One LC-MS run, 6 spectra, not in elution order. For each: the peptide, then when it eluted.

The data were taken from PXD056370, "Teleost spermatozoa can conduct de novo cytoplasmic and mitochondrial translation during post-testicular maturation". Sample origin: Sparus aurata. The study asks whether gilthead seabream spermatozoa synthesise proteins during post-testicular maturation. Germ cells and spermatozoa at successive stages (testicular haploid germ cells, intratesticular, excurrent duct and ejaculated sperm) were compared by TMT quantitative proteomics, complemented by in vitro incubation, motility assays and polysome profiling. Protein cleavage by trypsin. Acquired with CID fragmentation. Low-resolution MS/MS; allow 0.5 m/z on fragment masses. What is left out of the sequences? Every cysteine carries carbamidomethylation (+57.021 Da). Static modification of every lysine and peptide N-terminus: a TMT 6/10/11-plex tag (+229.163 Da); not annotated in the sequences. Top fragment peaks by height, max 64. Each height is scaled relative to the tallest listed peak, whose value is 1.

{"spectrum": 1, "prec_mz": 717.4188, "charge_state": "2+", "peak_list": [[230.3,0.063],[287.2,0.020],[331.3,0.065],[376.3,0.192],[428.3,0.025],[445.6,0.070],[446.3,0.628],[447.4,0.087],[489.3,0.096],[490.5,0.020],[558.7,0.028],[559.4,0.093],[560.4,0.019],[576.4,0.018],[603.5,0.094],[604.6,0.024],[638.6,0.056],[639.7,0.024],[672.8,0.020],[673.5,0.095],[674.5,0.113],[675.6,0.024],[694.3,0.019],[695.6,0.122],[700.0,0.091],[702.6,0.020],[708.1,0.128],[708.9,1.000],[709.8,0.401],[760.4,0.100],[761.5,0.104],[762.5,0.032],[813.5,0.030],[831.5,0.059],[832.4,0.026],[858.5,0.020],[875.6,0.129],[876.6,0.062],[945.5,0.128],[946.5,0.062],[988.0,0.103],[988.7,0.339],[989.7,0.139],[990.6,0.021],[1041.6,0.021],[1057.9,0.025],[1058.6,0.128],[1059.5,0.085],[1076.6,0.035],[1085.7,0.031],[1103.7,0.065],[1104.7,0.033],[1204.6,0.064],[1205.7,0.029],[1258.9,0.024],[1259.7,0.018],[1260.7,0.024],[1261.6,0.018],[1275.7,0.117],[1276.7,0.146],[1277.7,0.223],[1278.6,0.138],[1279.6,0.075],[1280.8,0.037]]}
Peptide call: TDLNSANLK
Reliability: firm, 99%
Peak identities: 331.3 -> b1+, 376.3 -> y1+, 428.3 -> b2-H2O+, 446.3 -> b2+, 447.4 -> b2+ isotope, 489.3 -> y2+, 490.5 -> y2+ isotope, 559.4 -> b3+, 560.4 -> b3+ isotope, 603.5 -> y3+, 604.6 -> y3+ isotope, 673.5 -> b4+, 674.5 -> y4+, 675.6 -> y4+ isotope, 708.9 -> precursor-H2O++, 760.4 -> b5+, 761.5 -> y5+, 762.5 -> y5+ isotope, 813.5 -> b6-H2O+, 831.5 -> b6+, 832.4 -> b6+ isotope, 858.5 -> y6-NH3+, 875.6 -> y6+, 876.6 -> y6+ isotope, 945.5 -> b7+, 946.5 -> b7+ isotope, 988.7 -> y7+, 989.7 -> y7+ isotope, 1041.6 -> b8-NH3+, 1058.6 -> b8+, 1059.5 -> b8+ isotope, 1085.7 -> y8-H2O+, 1103.7 -> y8+, 1104.7 -> y8+ isotope
Elution time: 79.5 minutes

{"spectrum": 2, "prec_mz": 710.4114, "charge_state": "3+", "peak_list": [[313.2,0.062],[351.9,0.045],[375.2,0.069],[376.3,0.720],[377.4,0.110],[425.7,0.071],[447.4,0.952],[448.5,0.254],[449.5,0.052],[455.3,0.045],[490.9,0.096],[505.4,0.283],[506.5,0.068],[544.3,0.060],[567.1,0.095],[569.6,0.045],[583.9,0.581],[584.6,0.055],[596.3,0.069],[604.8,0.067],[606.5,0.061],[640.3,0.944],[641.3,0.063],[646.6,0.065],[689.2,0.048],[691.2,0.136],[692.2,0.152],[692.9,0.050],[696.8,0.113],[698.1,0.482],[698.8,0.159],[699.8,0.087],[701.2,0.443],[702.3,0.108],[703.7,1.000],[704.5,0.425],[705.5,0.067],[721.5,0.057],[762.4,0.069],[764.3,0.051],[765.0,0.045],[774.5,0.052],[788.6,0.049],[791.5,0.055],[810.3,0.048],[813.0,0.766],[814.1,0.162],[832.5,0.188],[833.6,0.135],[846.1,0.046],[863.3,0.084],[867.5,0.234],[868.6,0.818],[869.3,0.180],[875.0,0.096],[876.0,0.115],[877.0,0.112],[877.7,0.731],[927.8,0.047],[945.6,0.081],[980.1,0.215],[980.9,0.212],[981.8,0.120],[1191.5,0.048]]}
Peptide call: LLQPSVIWIEDTEK
Reliability: firm, 99%
Peak identities: 376.3 -> y1+, 377.4 -> y1+ isotope, 425.7 -> y5++, 490.9 -> b7++, 505.4 -> y2+, 506.5 -> y2+ isotope, 583.9 -> b8++, 606.5 -> y3+, 640.3 -> b9++, 721.5 -> y4+, 762.4 -> b11++, 813.0 -> b12++, 832.5 -> y5-H2O+, 867.5 -> b6+, 868.6 -> b13-H2O++, 877.7 -> b13++, 945.6 -> y6-H2O+
Elution time: 138.1 minutes

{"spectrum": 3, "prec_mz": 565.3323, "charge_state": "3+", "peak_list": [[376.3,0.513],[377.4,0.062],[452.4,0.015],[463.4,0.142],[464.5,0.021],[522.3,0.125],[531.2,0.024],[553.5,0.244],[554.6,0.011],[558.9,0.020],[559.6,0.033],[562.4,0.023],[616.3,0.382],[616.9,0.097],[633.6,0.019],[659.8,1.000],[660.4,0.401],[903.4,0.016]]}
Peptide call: DFLAGGISAAVSK
Reliability: firm, 99%
Peak identities: 376.3 -> y1+, 377.4 -> y1+ isotope, 463.4 -> y2+, 464.5 -> y2+ isotope, 522.3 -> b9-H2O++, 531.2 -> b9++, 559.6 -> precursor-H2O+++, 562.4 -> y3+, 616.3 -> b11++, 659.8 -> b12++, 903.4 -> b7+
Elution time: 117.0 minutes

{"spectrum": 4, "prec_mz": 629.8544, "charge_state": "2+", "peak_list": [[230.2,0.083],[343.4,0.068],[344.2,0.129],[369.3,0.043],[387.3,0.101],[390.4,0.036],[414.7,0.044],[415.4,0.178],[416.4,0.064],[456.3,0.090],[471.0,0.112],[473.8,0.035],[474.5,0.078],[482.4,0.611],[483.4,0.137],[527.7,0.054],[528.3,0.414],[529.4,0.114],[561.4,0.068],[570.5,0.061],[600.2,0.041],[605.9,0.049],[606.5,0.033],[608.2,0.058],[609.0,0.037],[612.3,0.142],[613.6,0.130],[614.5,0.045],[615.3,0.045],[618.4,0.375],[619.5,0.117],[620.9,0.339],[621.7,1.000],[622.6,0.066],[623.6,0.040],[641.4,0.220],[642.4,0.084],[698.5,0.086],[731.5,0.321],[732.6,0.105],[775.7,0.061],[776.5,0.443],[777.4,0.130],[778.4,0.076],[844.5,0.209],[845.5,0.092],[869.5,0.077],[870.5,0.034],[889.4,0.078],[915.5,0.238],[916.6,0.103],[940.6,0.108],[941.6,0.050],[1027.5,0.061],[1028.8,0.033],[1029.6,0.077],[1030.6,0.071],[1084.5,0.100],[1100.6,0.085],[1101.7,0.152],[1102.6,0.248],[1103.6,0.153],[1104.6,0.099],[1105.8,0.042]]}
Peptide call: NALLGGNASGR
Reliability: firm, 99%
Peak identities: 344.2 -> b1+, 387.3 -> a2+, 415.4 -> b2+, 416.4 -> b2+ isotope, 528.3 -> b3+, 529.4 -> b3+ isotope, 561.4 -> y6+, 618.4 -> y7+, 619.5 -> y7+ isotope, 620.9 -> precursor-H2O++, 641.4 -> b4+, 642.4 -> b4+ isotope, 698.5 -> b5+, 731.5 -> y8+, 732.6 -> y8+ isotope, 844.5 -> y9+, 845.5 -> y9+ isotope, 869.5 -> b7+, 870.5 -> b7+ isotope, 915.5 -> y10+, 916.6 -> y10+ isotope, 940.6 -> b8+, 941.6 -> b8+ isotope, 1027.5 -> b9+
Elution time: 66.8 minutes

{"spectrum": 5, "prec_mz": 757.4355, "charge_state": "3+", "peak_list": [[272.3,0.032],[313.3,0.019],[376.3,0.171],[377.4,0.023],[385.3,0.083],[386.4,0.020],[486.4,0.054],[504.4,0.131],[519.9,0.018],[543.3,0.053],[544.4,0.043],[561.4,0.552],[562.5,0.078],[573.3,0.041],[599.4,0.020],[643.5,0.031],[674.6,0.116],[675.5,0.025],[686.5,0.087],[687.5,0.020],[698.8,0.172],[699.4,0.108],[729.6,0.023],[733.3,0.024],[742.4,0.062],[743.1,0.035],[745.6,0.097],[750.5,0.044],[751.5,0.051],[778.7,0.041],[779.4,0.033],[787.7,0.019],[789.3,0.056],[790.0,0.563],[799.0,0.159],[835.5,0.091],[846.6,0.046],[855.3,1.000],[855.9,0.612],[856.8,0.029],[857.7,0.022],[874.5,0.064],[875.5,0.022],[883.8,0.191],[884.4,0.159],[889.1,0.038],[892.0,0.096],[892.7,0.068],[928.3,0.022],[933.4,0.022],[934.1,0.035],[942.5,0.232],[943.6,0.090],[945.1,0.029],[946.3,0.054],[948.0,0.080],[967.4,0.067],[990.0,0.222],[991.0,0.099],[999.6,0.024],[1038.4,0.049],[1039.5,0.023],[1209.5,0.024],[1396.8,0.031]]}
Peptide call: EDVLPALASDGVSLLGQK
Reliability: firm, 99%
Peak identities: 376.3 -> y1+, 377.4 -> y1+ isotope, 486.4 -> y2-H2O+, 504.4 -> y2+, 543.3 -> y3-H2O+, 561.4 -> y3+, 562.5 -> y3+ isotope, 643.5 -> y11-H2O++, 674.6 -> y4+, 675.5 -> y4+ isotope, 686.5 -> b4+, 687.5 -> b4+ isotope, 698.8 -> b12++, 742.4 -> b13++, 790.0 -> b14-H2O++, 799.0 -> b14++, 846.6 -> b15-H2O++, 855.3 -> b15++, 874.5 -> y6+, 875.5 -> y6+ isotope, 883.8 -> b16++, 1396.8 -> b12+
Elution time: 144.1 minutes

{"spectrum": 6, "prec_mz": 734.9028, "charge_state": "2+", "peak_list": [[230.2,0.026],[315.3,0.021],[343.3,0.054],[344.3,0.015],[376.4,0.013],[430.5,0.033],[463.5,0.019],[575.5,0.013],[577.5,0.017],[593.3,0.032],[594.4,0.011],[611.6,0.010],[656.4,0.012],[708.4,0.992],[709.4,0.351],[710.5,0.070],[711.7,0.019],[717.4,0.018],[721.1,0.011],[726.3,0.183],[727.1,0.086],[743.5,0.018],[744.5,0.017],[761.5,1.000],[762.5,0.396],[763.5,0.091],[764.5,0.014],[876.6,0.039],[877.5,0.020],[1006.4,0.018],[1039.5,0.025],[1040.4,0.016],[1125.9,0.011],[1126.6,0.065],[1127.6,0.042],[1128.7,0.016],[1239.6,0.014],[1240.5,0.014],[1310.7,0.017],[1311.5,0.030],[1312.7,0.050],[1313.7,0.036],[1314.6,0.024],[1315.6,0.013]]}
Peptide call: LSYDPSNSK
Reliability: firm, 99%
Peak identities: 315.3 -> a1+, 343.3 -> b1+, 593.3 -> b3+, 594.4 -> b3+ isotope, 708.4 -> b4+, 709.4 -> b4+ isotope, 761.5 -> y5+, 762.5 -> y5+ isotope, 876.6 -> y6+, 877.5 -> y6+ isotope, 1039.5 -> y7+, 1040.4 -> y7+ isotope, 1126.6 -> y8+, 1127.6 -> y8+ isotope
Elution time: 79.2 minutes